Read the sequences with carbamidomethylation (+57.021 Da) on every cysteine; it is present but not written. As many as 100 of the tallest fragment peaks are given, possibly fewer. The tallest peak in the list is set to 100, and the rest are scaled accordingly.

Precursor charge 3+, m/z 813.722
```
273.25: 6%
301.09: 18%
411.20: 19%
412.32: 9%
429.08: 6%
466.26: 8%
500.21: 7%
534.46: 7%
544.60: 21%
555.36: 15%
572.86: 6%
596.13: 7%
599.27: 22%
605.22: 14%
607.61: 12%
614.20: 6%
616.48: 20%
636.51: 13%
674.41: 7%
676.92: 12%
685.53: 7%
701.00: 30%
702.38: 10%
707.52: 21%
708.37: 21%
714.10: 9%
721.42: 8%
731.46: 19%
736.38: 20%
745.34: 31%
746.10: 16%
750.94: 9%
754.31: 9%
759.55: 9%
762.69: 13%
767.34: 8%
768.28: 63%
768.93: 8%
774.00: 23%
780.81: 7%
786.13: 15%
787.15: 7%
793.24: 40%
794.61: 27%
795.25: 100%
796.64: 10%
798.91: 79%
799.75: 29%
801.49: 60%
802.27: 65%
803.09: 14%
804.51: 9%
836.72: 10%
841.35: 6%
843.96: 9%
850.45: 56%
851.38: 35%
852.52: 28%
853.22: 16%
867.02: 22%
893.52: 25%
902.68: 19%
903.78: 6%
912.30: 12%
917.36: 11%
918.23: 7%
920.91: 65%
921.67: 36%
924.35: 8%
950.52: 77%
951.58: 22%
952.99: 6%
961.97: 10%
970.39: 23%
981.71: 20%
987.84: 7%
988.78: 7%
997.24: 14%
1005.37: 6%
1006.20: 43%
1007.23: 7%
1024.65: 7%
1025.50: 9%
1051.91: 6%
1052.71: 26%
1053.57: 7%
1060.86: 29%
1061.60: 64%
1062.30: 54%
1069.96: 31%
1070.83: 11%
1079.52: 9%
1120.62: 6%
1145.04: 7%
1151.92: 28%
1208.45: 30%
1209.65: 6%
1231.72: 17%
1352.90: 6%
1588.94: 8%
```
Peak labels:
- y17^2, 795.25
- y10, 950.52
- b16^2, 802.27
- y19^2, 920.91
- y23^3, 768.28
- y21^2, 1006.20
- y22^2, 1069.96
- b14^2, 745.34
- b11, 1208.45
- y23^2, 1151.92
- y9, 893.52
- b15^2, 774.00
- y20^2, 970.39
- b5, 599.27
- b17^2, 867.02
- y10 M+1, 951.58
- y7, 707.52
- y13^2, 616.48
- b6, 736.38
- b3-H2O or y13^3, 411.20
- b18^2, 902.68
- b2, 301.09
- y13, 1231.72
- y6, 636.51
- b13^2, 676.92
- y8, 836.72
- b22^2, 1079.52
- y16^2, 759.55
- y4, 466.26
- y17, 1588.94
- b4, 500.21
- y12^2, 572.86
- b3, 429.08
- a2, 273.25
- b11 M+1, 1209.65
Matches:
1. HYQAVHDAGNDSGHGGEAGLALTR[+6.0201] (confidence 0.99)
Elemental formula: C95[13C]6H153N35O36; Matched intensity: 45%; Bond coverage: 18 of 23; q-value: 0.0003; Taxon: Mus musculus; Observed mass: 2438.144 Da

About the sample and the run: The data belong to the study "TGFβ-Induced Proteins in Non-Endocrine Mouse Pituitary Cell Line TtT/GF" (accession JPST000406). The sample was obtained from Mus musculus. TtT/GF cells SILAC-labelled (light Arg/Lys vs 13C6 Arg/Lys); vehicle (light) mixed with TGFβ or SB431542 (heavy) samples; proteins fractionated into about 24 fractions; LC-MS/MS on LTQ Orbitrap. Recorded for this sample: strain: TtT/GF; material: cultured cells; silac mix: vehicle (light) and TGFβ (heavy); fraction: fraction 10. The enzyme used for digestion was trypsin. The measurements were made on LTQ Orbitrap. Fragment m/z values are accurate only to about 0.5.